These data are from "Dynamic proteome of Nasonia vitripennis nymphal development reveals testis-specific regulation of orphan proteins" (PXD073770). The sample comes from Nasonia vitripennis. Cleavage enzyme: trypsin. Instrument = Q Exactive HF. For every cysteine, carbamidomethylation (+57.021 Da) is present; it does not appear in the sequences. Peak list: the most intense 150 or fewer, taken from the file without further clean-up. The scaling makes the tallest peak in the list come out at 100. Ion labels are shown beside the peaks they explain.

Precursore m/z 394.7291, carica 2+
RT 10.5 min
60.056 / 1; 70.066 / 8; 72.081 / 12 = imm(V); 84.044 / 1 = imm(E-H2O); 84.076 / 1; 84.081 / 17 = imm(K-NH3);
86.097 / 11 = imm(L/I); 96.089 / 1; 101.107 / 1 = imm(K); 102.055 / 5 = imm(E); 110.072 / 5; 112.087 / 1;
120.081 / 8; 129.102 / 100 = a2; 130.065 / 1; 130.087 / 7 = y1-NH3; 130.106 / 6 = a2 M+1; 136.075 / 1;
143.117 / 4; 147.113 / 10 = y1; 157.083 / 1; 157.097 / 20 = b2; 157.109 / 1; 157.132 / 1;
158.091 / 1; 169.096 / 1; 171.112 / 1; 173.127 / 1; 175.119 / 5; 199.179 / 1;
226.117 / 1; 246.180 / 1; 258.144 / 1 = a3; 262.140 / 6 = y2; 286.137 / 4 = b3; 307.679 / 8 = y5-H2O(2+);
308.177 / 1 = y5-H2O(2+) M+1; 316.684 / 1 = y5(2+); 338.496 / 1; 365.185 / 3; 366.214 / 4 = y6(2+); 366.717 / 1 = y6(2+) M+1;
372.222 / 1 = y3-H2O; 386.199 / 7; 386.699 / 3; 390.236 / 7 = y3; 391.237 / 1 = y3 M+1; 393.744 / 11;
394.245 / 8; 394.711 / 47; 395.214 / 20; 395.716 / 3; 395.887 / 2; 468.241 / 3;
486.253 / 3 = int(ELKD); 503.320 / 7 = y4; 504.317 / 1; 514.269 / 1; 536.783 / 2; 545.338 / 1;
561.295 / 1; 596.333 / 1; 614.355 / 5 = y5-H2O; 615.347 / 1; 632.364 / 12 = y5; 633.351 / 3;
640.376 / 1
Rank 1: GVELKDK
Confidence in the match: almost certain
Modified residues: none; Formula: C34H61N9O12; Theoretical neutral mass: 787.4440 Da; Precursor mass error: -0.4 ppm; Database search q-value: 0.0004; From protein: Heat shock protein 60 (100114031, A0A7M7G1E7)